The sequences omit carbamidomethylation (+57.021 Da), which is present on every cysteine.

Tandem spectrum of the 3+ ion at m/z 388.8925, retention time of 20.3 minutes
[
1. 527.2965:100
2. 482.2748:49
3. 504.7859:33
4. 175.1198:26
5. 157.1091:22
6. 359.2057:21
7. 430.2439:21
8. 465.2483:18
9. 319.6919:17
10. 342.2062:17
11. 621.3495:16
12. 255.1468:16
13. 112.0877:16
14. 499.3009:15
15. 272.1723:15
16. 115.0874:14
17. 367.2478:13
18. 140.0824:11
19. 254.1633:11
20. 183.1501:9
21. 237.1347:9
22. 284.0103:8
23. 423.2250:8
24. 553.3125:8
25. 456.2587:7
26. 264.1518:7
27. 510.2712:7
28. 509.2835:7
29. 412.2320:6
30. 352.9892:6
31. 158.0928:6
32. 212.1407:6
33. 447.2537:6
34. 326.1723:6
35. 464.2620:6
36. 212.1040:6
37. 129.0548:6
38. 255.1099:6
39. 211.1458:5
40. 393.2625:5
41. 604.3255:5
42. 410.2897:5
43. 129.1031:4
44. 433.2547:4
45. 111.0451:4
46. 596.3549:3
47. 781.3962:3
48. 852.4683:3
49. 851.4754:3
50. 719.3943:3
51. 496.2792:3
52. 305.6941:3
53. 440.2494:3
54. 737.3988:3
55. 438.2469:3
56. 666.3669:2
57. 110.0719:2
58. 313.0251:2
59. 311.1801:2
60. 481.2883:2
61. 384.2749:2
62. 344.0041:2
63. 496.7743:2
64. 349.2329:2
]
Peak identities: 112.0877 -> imm R-17, 157.1091 -> y1-18, 158.0928 -> y1-17, 175.1198 -> y1, 183.1501 -> internal PL-28, 211.1458 -> internal PL, 237.1347 -> b2-17, 254.1633 -> b2, 255.1468 -> y2-17, 264.1518 -> y5^2, 272.1723 -> y2, 311.1801 -> b5-17^2, 319.6919 -> b5^2, 326.1723 -> internal PLD, 342.2062 -> y6^2, 349.2329 -> b3-18, 359.2057 -> y3, 367.2478 -> b3, 412.2320 -> y4-18, 430.2439 -> y4, 438.2469 -> b8-18^2, 447.2537 -> b8^2, 456.2587 -> y8^2, 464.2620 -> b4-18, 465.2483 -> b4-17, 482.2748 -> b4, 504.7859 -> y9^2, 509.2835 -> y5-18, 510.2712 -> y5-17, 527.2965 -> y5, 621.3495 -> b5-17, 666.3669 -> y6-17, 781.3962 -> y7-17
Match: RPLDRPASPR 0.99
Modifications: none | Calculated monoisotopic mass: 1163.6523 Da | Precursor mass error: +2.9 ppm | Explained intensity: 76% | Backbone bonds with an ion: 9 of 9 | Source protein: Syncytin-1 (ERVW-1, Q9UQF0) | Protein positions: 500-509 | Observed mass: 1163.656 Da

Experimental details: The sample was sourced from Homo sapiens. The proteins underwent trypsin digestion. Which fragmentation method? HCD.